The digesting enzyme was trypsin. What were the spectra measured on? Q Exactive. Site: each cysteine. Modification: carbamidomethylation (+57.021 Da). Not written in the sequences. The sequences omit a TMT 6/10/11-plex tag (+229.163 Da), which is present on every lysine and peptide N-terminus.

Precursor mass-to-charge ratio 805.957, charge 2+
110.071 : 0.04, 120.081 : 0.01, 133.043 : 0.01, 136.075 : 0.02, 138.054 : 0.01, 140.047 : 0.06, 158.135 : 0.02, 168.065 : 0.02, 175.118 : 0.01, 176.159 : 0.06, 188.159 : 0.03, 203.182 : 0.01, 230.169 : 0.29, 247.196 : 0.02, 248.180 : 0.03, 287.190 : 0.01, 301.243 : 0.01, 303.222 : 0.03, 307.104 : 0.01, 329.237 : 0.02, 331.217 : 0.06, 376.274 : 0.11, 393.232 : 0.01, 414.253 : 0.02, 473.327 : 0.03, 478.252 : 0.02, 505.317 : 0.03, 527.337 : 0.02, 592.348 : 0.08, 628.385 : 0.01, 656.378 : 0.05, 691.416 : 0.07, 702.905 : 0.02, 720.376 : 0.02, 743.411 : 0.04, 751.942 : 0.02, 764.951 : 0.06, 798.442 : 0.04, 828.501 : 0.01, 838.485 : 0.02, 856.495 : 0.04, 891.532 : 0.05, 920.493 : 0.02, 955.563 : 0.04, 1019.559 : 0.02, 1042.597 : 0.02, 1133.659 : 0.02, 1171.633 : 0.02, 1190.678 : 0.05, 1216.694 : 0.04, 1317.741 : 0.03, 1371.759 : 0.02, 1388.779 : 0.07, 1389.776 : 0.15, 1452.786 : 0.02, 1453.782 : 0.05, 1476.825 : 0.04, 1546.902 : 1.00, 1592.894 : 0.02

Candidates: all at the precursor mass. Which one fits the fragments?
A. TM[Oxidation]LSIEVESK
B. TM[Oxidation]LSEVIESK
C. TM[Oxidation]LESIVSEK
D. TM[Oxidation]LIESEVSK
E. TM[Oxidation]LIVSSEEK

Choice C, TM[Oxidation]LESIVSEK.

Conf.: firm
Ions assigned: 230.169 (cleaved tag), 376.274 (y1), 592.348 (y3), 691.416 (y4), 331.217 (b1), 891.532 (y6), 656.378 (b4-CH4SO), 743.411 (b5-CH4SO), 955.563 (b7-CH4SO), 856.495 (b6-CH4SO), 1216.694 (y9-CH4SO), 303.222 (a1), 505.317 (y2), 414.253 (b2-CH4SO), 1133.659 (y8), 920.493 (b6), 527.337 (b3-CH4SO), 1171.633 (b9-CH4SO), 478.252 (b2), 1019.559 (b7), 1042.597 (b8-CH4SO), 720.376 (b4)